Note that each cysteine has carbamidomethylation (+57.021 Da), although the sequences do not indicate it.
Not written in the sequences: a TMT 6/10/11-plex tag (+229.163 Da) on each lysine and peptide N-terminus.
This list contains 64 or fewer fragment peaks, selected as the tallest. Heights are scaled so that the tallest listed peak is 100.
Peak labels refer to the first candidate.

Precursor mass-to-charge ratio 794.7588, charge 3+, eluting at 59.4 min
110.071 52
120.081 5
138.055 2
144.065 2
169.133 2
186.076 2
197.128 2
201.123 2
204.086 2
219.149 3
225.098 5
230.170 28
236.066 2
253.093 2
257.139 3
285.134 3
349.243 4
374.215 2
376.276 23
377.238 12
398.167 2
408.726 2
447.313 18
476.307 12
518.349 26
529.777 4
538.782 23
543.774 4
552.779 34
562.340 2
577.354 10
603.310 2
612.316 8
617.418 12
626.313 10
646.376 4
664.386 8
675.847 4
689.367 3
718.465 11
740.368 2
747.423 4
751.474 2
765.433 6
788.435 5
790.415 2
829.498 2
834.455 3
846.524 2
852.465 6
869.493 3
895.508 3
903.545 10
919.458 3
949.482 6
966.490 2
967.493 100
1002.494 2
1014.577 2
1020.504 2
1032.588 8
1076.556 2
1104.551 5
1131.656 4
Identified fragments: 110.071 [immonium H] | 120.081 [immonium F] | 201.123 [int. VT] | 225.098 [int. DH-CO] | 230.170 [intact tag] | 253.093 [int. DH] | 257.139 [int. HF-CO] | 285.134 [int. HF] | 349.243 [a(1)] | 376.276 [y(1)] | 377.238 [b(1)] | 447.313 [y(2)] | 476.307 [b(2)] | 518.349 [y(3)] | 543.774 [b(8)-H2O²⁺] | 552.779 [b(8)²⁺] | 577.354 [b(3)] | 617.418 [y(4)] | 626.313 [b(9)²⁺] | 646.376 [b(4)-H2O] | 664.386 [b(4)] | 675.847 [b(10)²⁺] | 718.465 [y(5)] | 740.368 [b(11)²⁺] | 747.423 [b(5)-H2O] | 765.433 [b(5)] | 829.498 [y(6)-NH3] | 834.455 [b(6)-H2O] | 846.524 [y(6)] | 852.465 [b(6)] | 903.545 [y(7)] | 949.482 [b(7)-H2O] | 967.493 [b(7)] | 1014.577 [y(8)-H2O] | 1032.588 [y(8)] | 1076.556 [a(8)] | 1104.551 [b(8)] | 1131.656 [y(9)]
Suggested sequence: FVTSTSDHFVEGQTVAAK - 99%
Modifications: only the fixed ones | Calculated monoisotopic mass: 2381.2633 Da | Precursor mass error: -3.6 ppm | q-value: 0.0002 | Protein: Protein RRP5 homolog (PDCD11, Q14690) | Taxon: Homo sapiens | Measured neutral mass: 2381.255 Da | Order not shown by the fragments: none

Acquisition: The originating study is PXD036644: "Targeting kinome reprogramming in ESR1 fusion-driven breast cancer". Organisms in this study: Homo sapiens and Mus musculus. The sample: material: patient-derived xenograft tumor; clinical group: ER-positive breast cancer; fraction: 04. The protease used was trypsin. The mass spectrometer used was LTQ Orbitrap, with HCD as the fragmentation method.